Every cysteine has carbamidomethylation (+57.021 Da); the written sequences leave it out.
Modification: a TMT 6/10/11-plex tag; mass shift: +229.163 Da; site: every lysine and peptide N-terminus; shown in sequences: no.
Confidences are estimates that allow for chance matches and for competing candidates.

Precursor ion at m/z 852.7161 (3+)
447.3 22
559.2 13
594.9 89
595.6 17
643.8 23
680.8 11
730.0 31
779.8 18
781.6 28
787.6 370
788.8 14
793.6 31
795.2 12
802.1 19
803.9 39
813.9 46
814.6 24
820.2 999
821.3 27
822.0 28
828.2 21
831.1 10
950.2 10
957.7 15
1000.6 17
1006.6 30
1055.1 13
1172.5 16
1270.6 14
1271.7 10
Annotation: {"447.3": "y2", "594.9": "y7-H3PO4^2", "643.8": "y7^2", "730.0": "y9^2", "820.2": "precursor-H3PO4^3", "1006.6": "b15-H3PO4^2", "1172.5": "b10-H3PO4"}
Proposed sequence: AEEGGES(ph)EGDAS(ph)EKDAK
Posterior probability: 0.90
PTMs: phosphorylation on S7 and phosphorylation on S12
Molecular formula: C90[13C]12H167N22[15N]3O46P2
Intensity explained: 60%
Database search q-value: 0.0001
From protein: 17S U2 SnRNP complex component HTATSF1 (Htatsf1, Q8BGC0)
Residues: 435-451
Species: Mus musculus
Residues whose order the peaks leave open: A1-E8, G9-D10, A11-D15, A16-K17

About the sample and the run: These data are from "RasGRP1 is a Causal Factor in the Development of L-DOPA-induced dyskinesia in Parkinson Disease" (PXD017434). The analysed material came from Mus musculus. Sample details: material: striatum; treatment: L-DOPA; extract: phosphopeptide enrichment (Fe-NTA). The proteins had been digested by trypsin. Spectra from Orbitrap Fusion, fragmentation method CID. MS2 resolution: low (0.5 m/z tolerance).